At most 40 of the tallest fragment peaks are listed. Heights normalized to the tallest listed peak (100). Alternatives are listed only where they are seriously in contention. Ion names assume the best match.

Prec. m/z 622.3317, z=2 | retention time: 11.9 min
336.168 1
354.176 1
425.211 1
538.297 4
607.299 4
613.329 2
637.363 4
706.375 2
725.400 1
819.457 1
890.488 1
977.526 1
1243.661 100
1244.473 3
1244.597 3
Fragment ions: -
Potential peptides: no reliable match
Neutral mass: 1242.649 Da

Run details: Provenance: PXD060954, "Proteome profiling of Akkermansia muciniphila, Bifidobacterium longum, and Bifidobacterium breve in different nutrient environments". Taxon: Akkermansia muciniphila ATCC BAA-835. Sample details: strain: ATCC BAA-835; treatment: monoculture; medium: BHI base medium; material: cell pellet; time: 24 h. Digestion was done with trypsin. Mass spectrometer used: timsTOF Pro.